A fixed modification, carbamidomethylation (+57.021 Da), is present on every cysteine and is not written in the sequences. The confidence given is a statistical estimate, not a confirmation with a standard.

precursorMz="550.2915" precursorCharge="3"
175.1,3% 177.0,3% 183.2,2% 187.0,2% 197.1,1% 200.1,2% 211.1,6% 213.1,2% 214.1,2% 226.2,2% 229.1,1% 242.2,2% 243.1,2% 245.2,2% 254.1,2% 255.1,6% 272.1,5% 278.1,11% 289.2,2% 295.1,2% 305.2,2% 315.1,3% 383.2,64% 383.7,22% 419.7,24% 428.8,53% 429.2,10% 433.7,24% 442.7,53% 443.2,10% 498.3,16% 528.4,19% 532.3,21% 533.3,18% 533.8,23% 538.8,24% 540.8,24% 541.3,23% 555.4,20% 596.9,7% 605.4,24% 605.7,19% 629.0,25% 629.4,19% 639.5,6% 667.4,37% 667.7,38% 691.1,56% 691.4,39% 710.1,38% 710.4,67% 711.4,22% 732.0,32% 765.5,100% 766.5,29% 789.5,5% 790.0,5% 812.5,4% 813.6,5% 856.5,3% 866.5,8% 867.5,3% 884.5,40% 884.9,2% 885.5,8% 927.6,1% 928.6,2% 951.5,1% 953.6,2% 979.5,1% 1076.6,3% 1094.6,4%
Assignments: 175.1 y1, 272.1 y2, 555.4 y4, 278.1 y4(2+), 765.5 y6, 383.2 y6(2+), 639.5 y10(2+), 732.0 y13(2+), 789.5 y14(2+), 187.0 b2, 884.5 b9, 442.7 b9(2+), 1094.6 b11, 254.1 y2-H2O, 255.1 y2-NH3, 866.5 b9-H2O, 433.7 b9-H2O(2+), 1076.6 b11-H2O, 538.8 b11-H2O(2+), 766.5 y6+i, 867.5 b9-H2O+i
Ranked matches:
  ADGGAYHLVPLPWPR (confidence 0.95)
PTMs: none
Theoretical neutral mass: 1647.8522 Da
Precursor error: +0.3 ppm
Matched intensity: 38%
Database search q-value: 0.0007
Source protein: Agmatine deiminase (BAE27_12795, A0A1E7YRU8)
Protein's organism: Acidithiobacillus caldus
Precursor neutral mass: 1647.853 Da
Residues whose order the peaks leave open: G3-A5, Y6-V9, P10-L11, P12-W13

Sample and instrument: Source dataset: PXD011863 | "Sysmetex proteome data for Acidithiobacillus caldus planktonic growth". Sample species: Acidithiobacillus caldus. Sample details: material: planktonic cells. Protein digestion was performed with trypsin. Tandem mass spectra were obtained on LTQ Orbitrap Elite. The fragment scans are low resolution (about ±0.5 m/z).